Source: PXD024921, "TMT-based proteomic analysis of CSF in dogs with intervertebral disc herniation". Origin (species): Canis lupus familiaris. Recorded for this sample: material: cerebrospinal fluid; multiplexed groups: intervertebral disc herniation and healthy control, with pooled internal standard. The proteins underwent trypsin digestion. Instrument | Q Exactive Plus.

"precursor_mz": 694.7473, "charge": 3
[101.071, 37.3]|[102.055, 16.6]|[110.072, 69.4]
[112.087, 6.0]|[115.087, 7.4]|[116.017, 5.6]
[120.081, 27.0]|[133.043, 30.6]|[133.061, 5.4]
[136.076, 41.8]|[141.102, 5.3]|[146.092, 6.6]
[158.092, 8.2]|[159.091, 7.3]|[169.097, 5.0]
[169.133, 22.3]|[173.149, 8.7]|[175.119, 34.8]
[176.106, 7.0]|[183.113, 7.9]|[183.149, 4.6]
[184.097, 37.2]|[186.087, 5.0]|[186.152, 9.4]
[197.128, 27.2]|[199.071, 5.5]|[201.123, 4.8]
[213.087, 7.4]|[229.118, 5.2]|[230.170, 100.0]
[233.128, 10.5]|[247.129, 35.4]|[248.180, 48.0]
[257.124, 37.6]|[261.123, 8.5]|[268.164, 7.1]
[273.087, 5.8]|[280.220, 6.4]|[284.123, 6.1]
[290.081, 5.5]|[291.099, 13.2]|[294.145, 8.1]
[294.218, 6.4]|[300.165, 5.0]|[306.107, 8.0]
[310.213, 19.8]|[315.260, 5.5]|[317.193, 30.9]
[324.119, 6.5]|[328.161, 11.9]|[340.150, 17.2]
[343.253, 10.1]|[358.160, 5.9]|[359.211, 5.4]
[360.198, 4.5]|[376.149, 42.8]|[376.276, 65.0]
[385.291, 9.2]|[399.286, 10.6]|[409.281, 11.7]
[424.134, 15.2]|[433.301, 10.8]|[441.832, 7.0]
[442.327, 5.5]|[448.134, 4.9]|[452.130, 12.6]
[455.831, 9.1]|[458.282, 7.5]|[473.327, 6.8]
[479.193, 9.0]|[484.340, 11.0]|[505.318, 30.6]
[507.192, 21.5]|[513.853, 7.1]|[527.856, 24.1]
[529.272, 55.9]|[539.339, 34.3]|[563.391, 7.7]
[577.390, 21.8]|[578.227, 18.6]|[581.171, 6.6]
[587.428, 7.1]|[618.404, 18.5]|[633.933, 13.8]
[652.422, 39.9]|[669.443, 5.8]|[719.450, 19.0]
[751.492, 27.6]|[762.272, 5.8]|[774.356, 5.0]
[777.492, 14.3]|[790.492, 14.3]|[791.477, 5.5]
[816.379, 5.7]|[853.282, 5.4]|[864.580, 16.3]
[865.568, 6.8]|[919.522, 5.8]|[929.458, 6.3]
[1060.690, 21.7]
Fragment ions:
112.087 imm. R-17
158.092 y_1-17
175.119 y_1
230.170 whole tag
294.218 b_1(2+)
300.165 y_3-17
317.193 y_3
399.286 b_3(2+)
455.831 b_4(2+)
484.340 b_5(2+)
527.856 b_6(2+)
529.272 y_5
577.390 b_7(2+)
587.428 b_1
633.933 b_8(2+)
669.443 b_9(2+)
777.492 b_11(2+)
816.379 y_8
929.458 y_9
Leading candidate: (+229.16)-K(+229.16)PLIGSVLATDPDAAR
ID confidence: 0.99
Other contenders: none
Chemical formula: C87[13C]8H162N22[15N]2O27
Precursor mass error: -2.4 ppm
Share of listed intensity explained: 23%
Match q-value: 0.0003
Measured neutral mass: 2081.220 Da
Order not fixed by the main ion series: P2-L3, T10-D11, P12-D13